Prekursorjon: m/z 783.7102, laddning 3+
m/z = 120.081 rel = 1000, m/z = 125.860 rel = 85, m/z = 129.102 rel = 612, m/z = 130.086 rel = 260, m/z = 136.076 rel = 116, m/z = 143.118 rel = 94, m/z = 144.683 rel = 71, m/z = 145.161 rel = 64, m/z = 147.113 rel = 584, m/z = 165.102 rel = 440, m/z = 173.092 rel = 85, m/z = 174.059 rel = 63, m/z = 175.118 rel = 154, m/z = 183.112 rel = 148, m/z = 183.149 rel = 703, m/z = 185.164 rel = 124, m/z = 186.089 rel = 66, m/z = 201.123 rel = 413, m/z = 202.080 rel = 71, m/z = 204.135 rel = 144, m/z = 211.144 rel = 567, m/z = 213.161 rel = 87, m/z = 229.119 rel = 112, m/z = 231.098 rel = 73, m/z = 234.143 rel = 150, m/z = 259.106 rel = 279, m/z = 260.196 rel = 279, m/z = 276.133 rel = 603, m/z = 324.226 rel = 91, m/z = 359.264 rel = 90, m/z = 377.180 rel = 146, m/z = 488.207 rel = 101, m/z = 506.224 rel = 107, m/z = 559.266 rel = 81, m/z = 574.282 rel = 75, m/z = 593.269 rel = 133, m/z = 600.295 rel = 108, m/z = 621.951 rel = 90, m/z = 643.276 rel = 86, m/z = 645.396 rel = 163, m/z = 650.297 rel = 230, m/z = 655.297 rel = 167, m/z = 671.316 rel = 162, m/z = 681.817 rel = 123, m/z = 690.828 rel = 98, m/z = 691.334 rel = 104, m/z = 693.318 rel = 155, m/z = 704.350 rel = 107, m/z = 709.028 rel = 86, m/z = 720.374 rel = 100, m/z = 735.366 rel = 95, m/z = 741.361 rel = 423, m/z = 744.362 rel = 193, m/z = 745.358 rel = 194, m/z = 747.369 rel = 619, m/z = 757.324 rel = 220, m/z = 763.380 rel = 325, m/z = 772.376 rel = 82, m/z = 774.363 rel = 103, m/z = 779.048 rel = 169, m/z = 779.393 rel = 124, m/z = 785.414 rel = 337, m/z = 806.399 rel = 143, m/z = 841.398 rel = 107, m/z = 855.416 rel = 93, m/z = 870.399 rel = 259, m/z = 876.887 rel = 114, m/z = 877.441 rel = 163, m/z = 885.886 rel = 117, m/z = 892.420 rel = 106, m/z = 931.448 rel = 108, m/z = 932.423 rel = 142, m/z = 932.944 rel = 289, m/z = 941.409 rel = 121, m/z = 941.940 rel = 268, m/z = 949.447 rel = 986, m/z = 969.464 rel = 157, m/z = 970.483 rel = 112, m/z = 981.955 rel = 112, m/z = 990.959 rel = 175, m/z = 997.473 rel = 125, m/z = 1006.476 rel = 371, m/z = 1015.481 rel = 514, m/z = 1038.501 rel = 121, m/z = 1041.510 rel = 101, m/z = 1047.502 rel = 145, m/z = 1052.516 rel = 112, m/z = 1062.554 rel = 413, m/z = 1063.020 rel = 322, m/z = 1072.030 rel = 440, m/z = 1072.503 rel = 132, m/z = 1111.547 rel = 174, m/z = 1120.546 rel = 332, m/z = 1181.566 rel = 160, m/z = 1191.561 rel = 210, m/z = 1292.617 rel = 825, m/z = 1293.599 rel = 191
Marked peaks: y1 (147.113), y2 (204.135), y5 (643.276), y6 (757.324), y7 (870.399), y8 (969.464), b8 (744.362), b11 (1052.516), b12 (1181.566), b14²⁺ (690.828), y1-H2O (129.102), y1-NH3 (130.086), y6-CH4SO (693.318), y7-CH4SO (806.399), b14-H2O²⁺ (681.817), Imm-Y (136.076), b14²⁺ iso1 (691.334)
Peptide matches:
- SGSGGLREPPNEQAVLNM[+15.9949]YEGK (high, 90%)
Modifications: oxidation on M18
Elemental formula: C98H157N29O36S
Monoisotopic mass: 2348.1067 Da
Precursor mass error: +0.9 ppm
Share of listed intensity explained: 17%
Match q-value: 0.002
Source protein: Prefoldin subunit 2 (PFD2, Q9LJ98)
Precursor neutral mass: 2348.109 Da
Likely also present: FQTEIGELGTEESK [z=2] - y2 (234.143), b2 (276.133), b3 (377.180), b4 (506.224), y6 (650.297), y7 (763.380), y8 (892.420), y9 (949.447), y12 (1292.617)

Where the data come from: In terms of species, the sample is from Arabidopsis thaliana. The proteins underwent trypsin digestion. For these measurements the instrument was Orbitrap Exploris 480 and fragmentation was done by HCD.